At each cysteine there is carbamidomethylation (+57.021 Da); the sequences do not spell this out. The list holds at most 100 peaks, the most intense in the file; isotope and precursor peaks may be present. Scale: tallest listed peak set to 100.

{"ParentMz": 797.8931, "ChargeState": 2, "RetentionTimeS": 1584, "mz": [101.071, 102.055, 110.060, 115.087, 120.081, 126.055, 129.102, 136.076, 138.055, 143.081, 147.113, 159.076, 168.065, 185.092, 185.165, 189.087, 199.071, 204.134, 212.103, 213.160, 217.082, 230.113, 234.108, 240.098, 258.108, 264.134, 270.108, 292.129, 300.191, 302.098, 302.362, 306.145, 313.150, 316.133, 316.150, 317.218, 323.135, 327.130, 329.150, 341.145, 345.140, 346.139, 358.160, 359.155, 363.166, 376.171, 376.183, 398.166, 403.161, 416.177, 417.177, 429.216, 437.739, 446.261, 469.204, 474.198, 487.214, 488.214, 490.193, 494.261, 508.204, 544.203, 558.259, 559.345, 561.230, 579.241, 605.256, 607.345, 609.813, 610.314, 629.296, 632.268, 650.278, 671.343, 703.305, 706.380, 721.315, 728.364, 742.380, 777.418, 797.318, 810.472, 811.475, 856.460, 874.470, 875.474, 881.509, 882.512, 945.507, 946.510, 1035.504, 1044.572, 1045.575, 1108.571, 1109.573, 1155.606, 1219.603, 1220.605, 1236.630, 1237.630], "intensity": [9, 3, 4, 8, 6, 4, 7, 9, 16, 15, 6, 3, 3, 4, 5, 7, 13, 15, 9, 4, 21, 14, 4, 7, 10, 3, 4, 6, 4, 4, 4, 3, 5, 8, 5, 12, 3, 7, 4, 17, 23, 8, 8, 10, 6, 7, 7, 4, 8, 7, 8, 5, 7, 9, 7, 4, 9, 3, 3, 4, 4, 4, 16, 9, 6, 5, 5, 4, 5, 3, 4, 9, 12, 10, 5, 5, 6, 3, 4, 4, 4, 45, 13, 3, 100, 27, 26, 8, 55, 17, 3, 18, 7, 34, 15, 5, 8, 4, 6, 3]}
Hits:
1. AASEQYAPAM(ox)LELGK (0.99)
Chemical formula: C69H111N17O24S; Calculated mass: 1593.7709 Da; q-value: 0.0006; Precursor neutral mass: 1593.772 Da; Order not fixed by the main ion series: none
Peaks accounted for: [(101.071, "immonium Q"), (102.055, "immonium E"), (115.087, "a2"), (129.102, "y1-H2O"), (136.076, "immonium Y"), (143.081, "b2"), (147.113, "y1"), (159.076, "int(AS)"), (189.087, "int(SE-CO)"), (199.071, "int(SE-H2O)"), (204.134, "y2"), (212.103, "b3-H2O"), (217.082, "int(SE)"), (230.113, "b3"), (240.098, "int(EQ-H2O)"), (258.108, "int(EQ)"), (264.134, "int(QY-CO)"), (292.129, "int(QY)"), (300.191, "y3-NH3"), (316.133, "int(PAM(ox))"), (317.218, "y3"), (327.130, "int(SEQ-H2O)"), (341.145, "b4-H2O"), (345.140, "int(SEQ)"), (359.155, "b4"), (363.166, "int(QYA)"), (416.177, "int(ASEQ)"), (429.216, "int(PAM(ox)L)"), (437.739, "y8^2"), (446.261, "y4"), (469.204, "b5-H2O"), (487.214, "b5"), (488.214, "b5 M+1"), (508.204, "int(SEQY)"), (558.259, "int(PAM(ox)LE)"), (559.345, "y5"), (609.813, "y11-H2O^2"), (610.314, "y11-H2O^2 M+1"), (632.268, "b6-H2O"), (650.278, "b6"), (671.343, "int(PAM(ox)LEL)"), (703.305, "b7-H2O"), (706.380, "y6"), (721.315, "b7"), (777.418, "y7"), (810.472, "y8-CH4SO"), (811.475, "y8-CH4SO M+1"), (856.460, "y8-H2O"), (874.470, "y8"), (875.474, "y8 M+1"), (881.509, "y9-CH4SO"), (882.512, "y9-CH4SO M+1"), (945.507, "y9"), (946.510, "y9 M+1"), (1044.572, "y10-CH4SO"), (1045.575, "y10-CH4SO M+1"), (1108.571, "y10"), (1109.573, "y10 M+1"), (1219.603, "y11-NH3"), (1220.605, "y11-NH3 M+1"), (1236.630, "y11"), (1237.630, "y11 M+1")]

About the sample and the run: The specimen is from Legionella pneumophila. Proteins were cut into peptides with trypsin. Spectra were recorded on Q Exactive using HCD fragmentation.